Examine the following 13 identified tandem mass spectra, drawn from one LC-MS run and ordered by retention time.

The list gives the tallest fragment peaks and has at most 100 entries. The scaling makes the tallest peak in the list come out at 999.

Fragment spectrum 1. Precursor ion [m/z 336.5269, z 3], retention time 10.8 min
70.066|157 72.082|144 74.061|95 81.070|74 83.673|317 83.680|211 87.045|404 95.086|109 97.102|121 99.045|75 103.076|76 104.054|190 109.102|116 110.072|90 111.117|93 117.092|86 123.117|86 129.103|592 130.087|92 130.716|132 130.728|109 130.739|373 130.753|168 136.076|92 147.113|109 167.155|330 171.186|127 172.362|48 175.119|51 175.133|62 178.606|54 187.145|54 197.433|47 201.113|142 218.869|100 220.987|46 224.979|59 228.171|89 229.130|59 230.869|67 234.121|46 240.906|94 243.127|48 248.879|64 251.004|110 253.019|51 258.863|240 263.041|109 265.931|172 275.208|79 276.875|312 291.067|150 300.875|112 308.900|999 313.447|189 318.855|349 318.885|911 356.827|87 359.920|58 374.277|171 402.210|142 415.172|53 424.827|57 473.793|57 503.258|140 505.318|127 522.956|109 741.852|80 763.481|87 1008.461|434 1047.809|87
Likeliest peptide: SRGTTMVKK
Confidence: probable
Monoisotopic mass: 1006.5593 Da
Ion assignments: 129.103: y1-H2O | 104.054: M immonium | 374.277: y3 | 72.082: V immonium | 402.210: b4 | 503.258: b5 | 505.318: y4 | 147.113: y1 | 74.061: y1++ | 130.087: y1-NH3 | 275.208: y2 | 243.127: b5-H2O++

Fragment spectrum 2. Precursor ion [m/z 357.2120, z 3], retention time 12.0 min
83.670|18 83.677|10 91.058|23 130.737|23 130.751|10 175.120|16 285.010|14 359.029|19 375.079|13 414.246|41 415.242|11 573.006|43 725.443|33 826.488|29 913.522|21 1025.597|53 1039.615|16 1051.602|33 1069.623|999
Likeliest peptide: SRTPPVTRR
Confidence: probable
Monoisotopic mass: 1068.6152 Da
Ion assignments: 1069.623: parent | 725.443: y6 | 826.488: y7 | 175.120: y1 | 415.242: y3-NH3

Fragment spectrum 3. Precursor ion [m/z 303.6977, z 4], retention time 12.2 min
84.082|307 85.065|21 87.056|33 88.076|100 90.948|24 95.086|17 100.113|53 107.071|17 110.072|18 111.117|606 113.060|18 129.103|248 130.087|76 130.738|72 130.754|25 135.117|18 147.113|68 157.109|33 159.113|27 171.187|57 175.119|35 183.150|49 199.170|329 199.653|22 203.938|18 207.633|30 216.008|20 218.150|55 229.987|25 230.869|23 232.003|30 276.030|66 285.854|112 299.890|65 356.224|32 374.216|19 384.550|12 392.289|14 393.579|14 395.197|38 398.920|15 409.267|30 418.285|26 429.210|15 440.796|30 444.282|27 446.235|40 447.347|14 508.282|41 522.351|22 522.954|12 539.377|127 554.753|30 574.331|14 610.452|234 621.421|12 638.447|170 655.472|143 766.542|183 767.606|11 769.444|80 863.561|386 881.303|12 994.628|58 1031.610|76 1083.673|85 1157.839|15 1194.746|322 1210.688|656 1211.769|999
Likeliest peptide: RRIIVKNNAK
Confidence: confident
Monoisotopic mass: 1210.7622 Da
Ion assignments: 1211.769: parent | 863.561: b7-NH3 | 84.082: K-NH3 immonium | 129.103: y1-H2O | 610.452: a5 | 766.542: b6 | 638.447: b5 | 539.377: b4 | 130.087: y1-NH3 | 147.113: y1 | 994.628: b8 | 218.150: y2 | 446.235: y4 | 87.056: N immonium | 157.109: b2++ | 440.796: b7++ | 409.267: b3-NH3 | 522.351: b4-NH3 | 429.210: y4-NH3 | 574.331: y5 | 621.421: b5-NH3

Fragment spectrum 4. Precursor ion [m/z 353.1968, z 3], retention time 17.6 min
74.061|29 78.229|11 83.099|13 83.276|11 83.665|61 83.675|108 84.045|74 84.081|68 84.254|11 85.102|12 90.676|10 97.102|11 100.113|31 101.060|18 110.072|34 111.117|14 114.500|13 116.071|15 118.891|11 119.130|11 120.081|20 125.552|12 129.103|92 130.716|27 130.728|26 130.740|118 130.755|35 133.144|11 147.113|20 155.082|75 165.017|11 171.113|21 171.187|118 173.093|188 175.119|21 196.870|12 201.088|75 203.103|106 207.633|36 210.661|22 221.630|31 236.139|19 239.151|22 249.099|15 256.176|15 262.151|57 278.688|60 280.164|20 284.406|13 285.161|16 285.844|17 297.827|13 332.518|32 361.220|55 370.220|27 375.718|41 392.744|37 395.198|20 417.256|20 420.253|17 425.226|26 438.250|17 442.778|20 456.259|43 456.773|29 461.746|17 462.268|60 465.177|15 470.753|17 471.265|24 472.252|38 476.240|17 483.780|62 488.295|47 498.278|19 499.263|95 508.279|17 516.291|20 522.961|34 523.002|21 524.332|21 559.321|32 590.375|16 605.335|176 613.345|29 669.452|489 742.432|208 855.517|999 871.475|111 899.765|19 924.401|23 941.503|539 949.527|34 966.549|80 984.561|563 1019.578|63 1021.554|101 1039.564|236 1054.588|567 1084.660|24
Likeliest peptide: VRNEPTVSR
Confidence: probable
Monoisotopic mass: 1056.5676 Da
Ion assignments: 499.263: b4 | 84.045: E-H2O immonium | 462.268: y4 | 262.151: y2 | 361.220: y3 | 559.321: y5 | 74.061: T immonium | 370.220: b3 | 471.265: a4 | 239.151: b2-NH3 | 175.119: y1 | 280.164: y5++ | 470.753: y8-H2O++ | 256.176: b2

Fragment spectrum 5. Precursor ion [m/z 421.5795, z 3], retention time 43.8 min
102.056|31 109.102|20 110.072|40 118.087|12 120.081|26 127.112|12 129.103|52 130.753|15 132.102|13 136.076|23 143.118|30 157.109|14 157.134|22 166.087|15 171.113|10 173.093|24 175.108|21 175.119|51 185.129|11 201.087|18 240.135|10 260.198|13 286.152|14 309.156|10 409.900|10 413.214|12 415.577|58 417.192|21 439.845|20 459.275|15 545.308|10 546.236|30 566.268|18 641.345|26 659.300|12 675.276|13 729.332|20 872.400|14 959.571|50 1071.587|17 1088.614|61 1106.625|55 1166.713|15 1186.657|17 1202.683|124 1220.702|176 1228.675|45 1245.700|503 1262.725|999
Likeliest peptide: RRFPFVRER
Confidence: probable
Monoisotopic mass: 1261.7156 Da
Ion assignments: 1262.725: parent | 1088.614: b8 | 415.577: parent-H2O+++ | 1106.625: y8 | 175.119: y1 | 959.571: b7 | 102.056: E immonium | 120.081: F immonium | 1071.587: b8-NH3 | 286.152: y2-H2O | 157.109: b2++ | 545.308: y8-NH3++

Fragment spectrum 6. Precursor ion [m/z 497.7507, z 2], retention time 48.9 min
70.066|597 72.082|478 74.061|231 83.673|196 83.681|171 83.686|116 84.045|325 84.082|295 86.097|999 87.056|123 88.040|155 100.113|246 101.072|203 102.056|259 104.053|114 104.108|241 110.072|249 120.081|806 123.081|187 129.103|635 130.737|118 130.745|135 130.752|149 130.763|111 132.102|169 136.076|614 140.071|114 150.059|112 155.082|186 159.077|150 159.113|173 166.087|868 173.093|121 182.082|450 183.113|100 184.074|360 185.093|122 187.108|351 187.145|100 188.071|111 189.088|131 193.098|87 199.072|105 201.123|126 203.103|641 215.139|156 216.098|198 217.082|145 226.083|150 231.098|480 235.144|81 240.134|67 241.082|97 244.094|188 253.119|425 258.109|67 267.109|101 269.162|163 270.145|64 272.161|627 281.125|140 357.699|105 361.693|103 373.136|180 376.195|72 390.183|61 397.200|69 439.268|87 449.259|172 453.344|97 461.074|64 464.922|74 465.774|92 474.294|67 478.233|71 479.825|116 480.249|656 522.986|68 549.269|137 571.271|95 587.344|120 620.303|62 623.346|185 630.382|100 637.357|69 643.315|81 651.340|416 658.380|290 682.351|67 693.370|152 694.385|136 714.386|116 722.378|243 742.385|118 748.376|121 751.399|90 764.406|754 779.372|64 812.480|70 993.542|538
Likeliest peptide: TEAQRGVSF
Confidence: confident
Monoisotopic mass: 993.4880 Da
Ion assignments: 166.087: y1 | 120.081: F immonium | 764.406: y7 | 203.103: a2 | 231.098: b2 | 72.082: V immonium | 253.119: y2 | 84.045: E-H2O immonium | 102.056: E immonium | 74.061: a1 | 101.072: Q immonium | 693.370: y6 | 742.385: b7 | 714.386: a7 | 643.315: b6

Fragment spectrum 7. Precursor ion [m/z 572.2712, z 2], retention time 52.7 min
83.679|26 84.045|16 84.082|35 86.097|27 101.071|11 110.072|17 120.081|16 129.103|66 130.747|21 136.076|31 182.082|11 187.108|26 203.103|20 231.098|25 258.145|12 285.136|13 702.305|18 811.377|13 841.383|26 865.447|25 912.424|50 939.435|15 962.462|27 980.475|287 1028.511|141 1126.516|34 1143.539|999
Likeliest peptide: DVARFCNRY
Confidence: probable
Monoisotopic mass: 1142.5291 Da
Ion assignments: 1143.539: parent | 1028.511: y8 | 912.424: y7-NH3 | 136.076: Y immonium | 962.462: b8 | 187.108: a2 | 841.383: y6-NH3 | 702.305: y5 | 120.081: F immonium | 258.145: a3 | 182.082: y1

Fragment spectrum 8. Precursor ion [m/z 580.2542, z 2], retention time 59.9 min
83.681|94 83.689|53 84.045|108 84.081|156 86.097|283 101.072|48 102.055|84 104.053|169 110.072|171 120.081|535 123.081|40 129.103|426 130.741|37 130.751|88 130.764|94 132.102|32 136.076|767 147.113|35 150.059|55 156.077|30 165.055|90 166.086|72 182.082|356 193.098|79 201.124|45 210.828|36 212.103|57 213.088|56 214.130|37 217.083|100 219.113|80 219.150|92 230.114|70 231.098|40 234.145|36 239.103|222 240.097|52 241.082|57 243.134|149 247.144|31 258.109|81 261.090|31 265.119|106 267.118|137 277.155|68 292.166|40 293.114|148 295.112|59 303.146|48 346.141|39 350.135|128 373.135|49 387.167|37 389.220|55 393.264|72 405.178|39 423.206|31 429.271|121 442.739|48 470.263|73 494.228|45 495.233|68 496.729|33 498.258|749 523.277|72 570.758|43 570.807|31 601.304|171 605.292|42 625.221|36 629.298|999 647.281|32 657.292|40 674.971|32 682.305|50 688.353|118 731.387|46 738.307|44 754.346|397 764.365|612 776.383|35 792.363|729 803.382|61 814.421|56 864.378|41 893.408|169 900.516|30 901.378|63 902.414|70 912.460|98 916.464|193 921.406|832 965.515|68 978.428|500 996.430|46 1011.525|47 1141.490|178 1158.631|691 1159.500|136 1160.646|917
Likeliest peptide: GRFHMYEGY
Confidence: confident
Monoisotopic mass: 1158.4917 Da
Ion assignments: 629.298: b5 | 921.406: b7 | 136.076: Y immonium | 498.258: b4 | 792.363: b6 | 764.365: a6 | 120.081: F immonium | 978.428: b8 | 182.082: y1 | 239.103: y2 | 601.304: a5 | 110.072: H immonium | 104.053: M immonium | 893.408: a7 | 293.114: YE internal | 267.118: MY-CO internal | 1159.500: parent | 350.135: y3-H2O | 84.045: E-H2O immonium | 265.119: YE-CO internal | 102.055: E immonium | 470.263: a4 | 295.112: MY internal | 214.130: b2

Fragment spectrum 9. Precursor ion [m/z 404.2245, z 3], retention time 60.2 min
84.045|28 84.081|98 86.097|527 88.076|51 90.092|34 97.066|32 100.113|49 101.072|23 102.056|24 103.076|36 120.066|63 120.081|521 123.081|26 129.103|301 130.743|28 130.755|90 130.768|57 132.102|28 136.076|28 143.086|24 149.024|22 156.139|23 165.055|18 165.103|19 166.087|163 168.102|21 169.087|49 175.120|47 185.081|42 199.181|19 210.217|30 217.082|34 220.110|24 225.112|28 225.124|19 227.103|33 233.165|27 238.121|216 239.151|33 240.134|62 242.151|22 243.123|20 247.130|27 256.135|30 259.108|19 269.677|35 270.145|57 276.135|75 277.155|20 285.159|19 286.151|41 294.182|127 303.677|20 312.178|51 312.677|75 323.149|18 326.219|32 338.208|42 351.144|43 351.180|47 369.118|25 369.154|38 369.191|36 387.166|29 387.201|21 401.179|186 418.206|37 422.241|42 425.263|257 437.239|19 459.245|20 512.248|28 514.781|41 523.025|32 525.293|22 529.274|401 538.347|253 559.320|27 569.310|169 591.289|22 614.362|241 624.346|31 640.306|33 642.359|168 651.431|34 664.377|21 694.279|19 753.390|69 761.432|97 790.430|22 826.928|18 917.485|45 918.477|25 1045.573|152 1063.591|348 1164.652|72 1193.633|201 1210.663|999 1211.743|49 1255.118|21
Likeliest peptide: REDKIFQKF
Confidence: confident
Monoisotopic mass: 1209.6506 Da
Ion assignments: 1210.663: parent | 86.097: L/I immonium | 120.081: F immonium | 529.274: b4 | 614.362: a5 | 401.179: b3 | 569.310: y4 | 642.359: b5 | 166.087: y1 | 1045.573: b8 | 294.182: y2 | 84.081: K-NH3 immonium | 312.677: b5-H2O++ | 917.485: b7 | 422.241: y3 | 514.781: b8-NH3++ | 286.151: b2 | 624.346: b5-H2O | 256.135: b4-H2O++ | 512.248: b4-NH3 | 84.045: E-H2O immonium | 102.056: E immonium | 101.072: Q immonium | 277.155: y2-NH3 | 459.245: b7++ | 285.159: y4++

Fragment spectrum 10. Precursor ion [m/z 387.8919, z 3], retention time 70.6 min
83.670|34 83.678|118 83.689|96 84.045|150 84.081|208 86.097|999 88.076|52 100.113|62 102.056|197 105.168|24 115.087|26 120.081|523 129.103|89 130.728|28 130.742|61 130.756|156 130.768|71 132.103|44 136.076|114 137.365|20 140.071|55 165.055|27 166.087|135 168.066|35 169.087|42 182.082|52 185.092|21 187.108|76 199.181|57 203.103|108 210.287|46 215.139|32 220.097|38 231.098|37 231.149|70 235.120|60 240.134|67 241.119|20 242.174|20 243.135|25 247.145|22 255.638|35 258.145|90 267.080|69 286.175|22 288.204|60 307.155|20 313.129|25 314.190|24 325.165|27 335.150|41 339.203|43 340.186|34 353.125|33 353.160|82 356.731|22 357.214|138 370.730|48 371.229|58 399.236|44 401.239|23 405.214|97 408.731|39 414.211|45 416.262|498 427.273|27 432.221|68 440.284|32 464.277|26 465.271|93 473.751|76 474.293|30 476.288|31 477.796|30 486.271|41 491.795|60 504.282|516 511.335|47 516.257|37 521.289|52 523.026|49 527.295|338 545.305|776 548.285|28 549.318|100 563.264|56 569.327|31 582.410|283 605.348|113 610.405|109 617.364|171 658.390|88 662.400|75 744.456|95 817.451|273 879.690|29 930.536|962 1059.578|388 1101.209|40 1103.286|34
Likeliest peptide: KEVFLEQRL
Confidence: confident
Monoisotopic mass: 1160.6554 Da
Ion assignments: 86.097: L/I immonium | 545.305: y4 | 120.081: F immonium | 504.282: b4 | 416.262: y3 | 527.295: y4-H2O | 84.081: K-NH3 immonium | 102.056: E immonium | 617.364: b5 | 84.045: E-H2O immonium | 357.214: b3 | 258.145: b2 | 658.390: y5 | 240.134: b2-H2O | 288.204: y2 | 414.211: EQR internal | 132.103: y1 | 399.236: y3-NH3 | 339.203: b3-H2O | 486.271: b4-H2O | 340.186: b3-NH3 | 215.139: LE-CO internal | 476.288: a4 | 243.135: LE internal | 247.145: VF internal | 241.119: b2-NH3

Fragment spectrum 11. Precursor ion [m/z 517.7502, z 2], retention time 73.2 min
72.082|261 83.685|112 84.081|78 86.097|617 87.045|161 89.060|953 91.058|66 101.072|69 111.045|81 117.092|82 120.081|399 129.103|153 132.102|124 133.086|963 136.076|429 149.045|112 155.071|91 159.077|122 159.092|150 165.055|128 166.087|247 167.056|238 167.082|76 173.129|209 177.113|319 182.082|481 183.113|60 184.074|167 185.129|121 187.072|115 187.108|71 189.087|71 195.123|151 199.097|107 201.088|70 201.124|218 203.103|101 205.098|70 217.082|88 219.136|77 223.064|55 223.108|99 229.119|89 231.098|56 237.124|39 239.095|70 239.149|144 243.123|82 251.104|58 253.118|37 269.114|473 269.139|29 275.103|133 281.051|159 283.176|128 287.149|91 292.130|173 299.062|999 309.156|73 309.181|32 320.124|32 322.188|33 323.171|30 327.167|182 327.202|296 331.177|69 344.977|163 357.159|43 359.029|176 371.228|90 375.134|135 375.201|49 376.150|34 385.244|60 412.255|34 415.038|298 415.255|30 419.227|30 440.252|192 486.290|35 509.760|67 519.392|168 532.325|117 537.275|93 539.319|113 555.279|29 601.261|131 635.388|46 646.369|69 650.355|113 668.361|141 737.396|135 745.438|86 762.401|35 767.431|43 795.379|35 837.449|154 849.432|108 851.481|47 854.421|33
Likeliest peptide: GESDNPLRF
Confidence: probable
Monoisotopic mass: 1033.4829 Da
Ion assignments: 86.097: L/I immonium | 120.081: F immonium | 166.087: y1 | 159.077: a2 | 532.325: y4 | 187.072: b2 | 646.369: y5 | 322.188: y2

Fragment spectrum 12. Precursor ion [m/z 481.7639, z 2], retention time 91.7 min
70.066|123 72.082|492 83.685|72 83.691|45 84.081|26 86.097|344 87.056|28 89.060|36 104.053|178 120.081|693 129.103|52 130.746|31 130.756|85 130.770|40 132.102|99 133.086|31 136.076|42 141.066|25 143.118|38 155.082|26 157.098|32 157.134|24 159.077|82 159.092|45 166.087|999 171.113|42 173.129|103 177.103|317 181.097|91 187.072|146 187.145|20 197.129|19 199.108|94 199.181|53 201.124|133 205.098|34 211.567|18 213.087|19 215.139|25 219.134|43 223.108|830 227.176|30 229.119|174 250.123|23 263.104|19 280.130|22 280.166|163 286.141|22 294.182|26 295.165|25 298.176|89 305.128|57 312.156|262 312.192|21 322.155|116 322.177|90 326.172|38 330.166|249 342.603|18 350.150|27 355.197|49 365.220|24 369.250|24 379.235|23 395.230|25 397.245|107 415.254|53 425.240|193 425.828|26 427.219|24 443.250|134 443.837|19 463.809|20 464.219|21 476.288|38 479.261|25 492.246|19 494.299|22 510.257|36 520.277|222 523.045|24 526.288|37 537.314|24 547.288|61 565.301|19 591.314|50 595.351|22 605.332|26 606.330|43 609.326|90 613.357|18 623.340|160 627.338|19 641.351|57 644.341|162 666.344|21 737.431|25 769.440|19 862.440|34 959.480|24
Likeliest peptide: VETLPTVGF
Confidence: confident
Monoisotopic mass: 961.5120 Da
Ion assignments: 166.087: y1 | 223.108: y2 | 120.081: F immonium | 72.082: V immonium | 86.097: L/I immonium | 312.156: b3-H2O | 330.166: b3 | 520.277: y5 | 425.240: b4-H2O | 229.119: b2 | 280.166: PTV-H2O internal | 623.340: b6-H2O | 443.250: b4 | 201.124: a2 | 70.066: P immonium | 199.108: PT internal | 181.097: PT-H2O internal | 322.177: y3 | 298.176: PTV internal | 641.351: b6 | 415.254: a4 | 129.103: VG-CO internal | 355.197: PTVG internal | 171.113: PT-CO internal | 205.098: y2-H2O | 157.098: VG internal | 294.182: TLP-H2O internal | 215.139: TL internal | 312.192: TLP internal | 187.145: TL-CO internal | 197.129: TL-H2O internal | 613.357: a6

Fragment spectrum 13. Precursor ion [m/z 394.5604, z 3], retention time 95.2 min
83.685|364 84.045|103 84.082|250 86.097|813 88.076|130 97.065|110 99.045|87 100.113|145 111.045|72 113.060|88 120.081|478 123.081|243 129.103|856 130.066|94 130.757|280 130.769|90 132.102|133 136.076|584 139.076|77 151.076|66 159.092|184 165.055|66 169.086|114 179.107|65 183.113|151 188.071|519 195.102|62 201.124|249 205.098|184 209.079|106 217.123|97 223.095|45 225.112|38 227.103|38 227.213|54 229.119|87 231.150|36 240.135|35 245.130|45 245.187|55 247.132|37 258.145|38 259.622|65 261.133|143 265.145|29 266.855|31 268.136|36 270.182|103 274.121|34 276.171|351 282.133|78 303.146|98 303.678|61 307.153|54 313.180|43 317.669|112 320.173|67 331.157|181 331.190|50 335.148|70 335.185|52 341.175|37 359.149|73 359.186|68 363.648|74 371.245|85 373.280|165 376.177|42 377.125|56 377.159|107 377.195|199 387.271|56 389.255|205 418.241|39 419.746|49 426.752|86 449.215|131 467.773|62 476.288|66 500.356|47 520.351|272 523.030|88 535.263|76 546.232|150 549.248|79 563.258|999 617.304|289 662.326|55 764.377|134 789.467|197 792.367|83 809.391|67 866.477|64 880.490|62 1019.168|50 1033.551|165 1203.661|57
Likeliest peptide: YRENVFKLL
Confidence: confident
Monoisotopic mass: 1180.6604 Da
Ion assignments: 563.258: b4 | 86.097: L/I immonium | 136.076: Y immonium | 120.081: F immonium | 520.351: y4 | 84.082: K-NH3 immonium | 389.255: FKL internal | 1033.551: b8-NH3 | 373.280: y3 | 546.232: b4-NH3 | 132.102: y1 | 449.215: b3 | 84.045: E-H2O immonium | 303.146: b2-NH3 | 792.367: b6-NH3 | 282.133: b4++ | 535.263: a4 | 809.391: b6 | 320.173: b2 | 245.187: y2 | 662.326: b5 | 225.112: b3++

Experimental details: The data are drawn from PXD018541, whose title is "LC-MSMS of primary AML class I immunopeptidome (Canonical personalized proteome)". The biological material was derived from Homo sapiens. About 98 million thawed leukemic blasts were snap-frozen. MHC class I peptides were immunopurified and analysed by label-free LC-MS/MS on a Q Exactive HF, mostly in two technical replicates per sample. Experimental condition: material: xenograft tumor from NSG mouse; clinical group: acute myeloid leukemia; extract: MHC class I peptides. There was no protease digestion in this experiment. Data were collected on Q Exactive HF.